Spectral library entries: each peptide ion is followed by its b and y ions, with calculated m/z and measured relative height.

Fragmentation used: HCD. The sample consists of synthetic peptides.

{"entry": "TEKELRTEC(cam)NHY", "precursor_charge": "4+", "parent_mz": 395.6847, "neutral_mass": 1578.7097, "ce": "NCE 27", "mz": [182.081, 231.098, 319.140, 433.183, 450.547, 488.235, 490.206, 494.259, 546.748, 593.214, 611.269], "intensity": [71, 37, 52, 67, 28, 86, 44, 42, 69, 32, 100], "label": ["y1", "b2", "y2", "y3", "y10 3+", "b4", "y7 2+", "b8 2+", "y8 2+", "y4", "y9 2+"]}

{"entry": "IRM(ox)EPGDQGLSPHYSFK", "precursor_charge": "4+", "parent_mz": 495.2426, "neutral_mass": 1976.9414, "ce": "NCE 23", "mz": [147.113, 209.118, 270.192, 273.639, 294.181, 322.165, 341.171, 350.676, 381.213, 388.533, 389.698, 408.189, 426.875, 433.214, 472.219, 478.233, 478.898, 489.756, 500.729, 518.267, 544.277, 546.270, 557.271, 570.259, 582.296, 600.788, 611.286, 622.293, 639.809, 643.323, 668.320, 681.336, 700.345, 716.846, 717.843, 778.388, 815.372, 842.891, 865.420, 978.504, 1000.452, 1035.526], "intensity": [4, 2, 4, 17, 1, 67, 5, 24, 5, 8, 17, 62, 7, 19, 34, 49, 14, 10, 8, 100, 6, 63, 1, 1, 29, 2, 1, 12, 22, 35, 23, 3, 14, 23, 6, 19, 16, 1, 16, 1, 2, 4], "label": ["y1", "b3 2+", "b2", "b4 2+", "y2", "b5 2+", "y5 2+", "b6 2+", "y3", "y10 3+", "y6 2+", "b7 2+", "y11 3+", "y7 2+", "b8 2+", "y13 3+", "b13 3+", "y8 2+", "b9 2+", "y9 2+", "y4", "b4", "b10 2+", "y15 3+", "y10 2+", "b11 2+", "b16 3+", "y16 3+", "y11 2+", "b5", "y12 2+", "y5", "b6", "y13 2+", "b13 2+", "y6", "b7", "b15 2+", "y7", "y8", "b9", "y9"]}

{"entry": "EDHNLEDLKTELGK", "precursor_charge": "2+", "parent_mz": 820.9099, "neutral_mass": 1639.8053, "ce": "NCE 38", "mz": [147.113, 204.134, 245.077, 317.218, 382.136, 446.261, 496.179, 547.309, 609.263, 675.404, 738.305, 853.332, 903.515, 966.416, 1032.557, 1145.641, 1259.684], "intensity": [35, 100, 18, 51, 78, 26, 57, 41, 45, 15, 24, 36, 11, 23, 17, 11, 12], "label": ["y1", "y2", "b2", "y3", "b3", "y4", "b4", "y5", "b5", "y6", "b6", "b7", "y8", "b8", "y9", "y10", "y11"]}

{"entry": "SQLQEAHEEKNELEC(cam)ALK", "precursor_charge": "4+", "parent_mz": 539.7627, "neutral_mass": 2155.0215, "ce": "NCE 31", "mz": [147.113, 216.098, 260.197, 329.182, 367.199, 491.265, 524.256, 567.270, 609.956, 620.307, 647.651, 733.391, 750.362, 785.880, 850.401, 862.434, 914.431], "intensity": [32, 67, 10, 7, 4, 14, 32, 7, 23, 20, 100, 15, 15, 13, 26, 9, 5], "label": ["y1", "b2", "y2", "b3", "y6 2+", "y4", "y13 3+", "y14 3+", "y15 3+", "y5", "y16 3+", "y6", "y12 2+", "y13 2+", "y14 2+", "y7", "y15 2+"]}

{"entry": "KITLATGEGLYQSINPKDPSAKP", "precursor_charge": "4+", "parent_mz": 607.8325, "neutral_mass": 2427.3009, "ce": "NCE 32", "mz": [116.071, 242.186, 244.166, 343.234, 402.235, 407.737, 420.235, 436.248, 456.318, 477.256, 482.253, 499.287, 527.355, 533.798, 577.314, 614.314, 628.403, 641.344, 685.424, 722.875, 742.409, 779.417, 807.928, 814.467, 839.462, 871.488, 900.960, 953.505, 984.572, 1153.621], "intensity": [76, 8, 26, 7, 12, 7, 13, 14, 22, 16, 14, 100, 37, 5, 56, 11, 22, 51, 35, 69, 9, 9, 22, 17, 43, 98, 8, 14, 43, 9], "label": ["y1", "b2", "y2", "b3", "y4", "b8 2+", "y8 2+", "b9 2+", "b4", "y9 2+", "y13 3+", "y5", "b5", "y10 2+", "y11 2+", "y6", "b6", "y12 2+", "b7", "y13 2+", "y7", "y14 2+", "y15 2+", "b8", "y8", "b9", "y17 2+", "y9", "b10", "y11"]}

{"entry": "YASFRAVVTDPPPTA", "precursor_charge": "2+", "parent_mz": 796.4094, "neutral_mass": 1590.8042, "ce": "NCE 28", "mz": [235.108, 288.155, 385.208, 482.261, 597.288, 652.835, 751.886, 795.415, 894.483, 995.531, 1110.558, 1207.611], "intensity": [5, 10, 40, 81, 6, 13, 10, 8, 16, 9, 100, 13], "label": ["b2", "y3", "y4", "y5", "y6", "b12 2+", "b14 2+", "b7", "b8", "b9", "b10", "b11"]}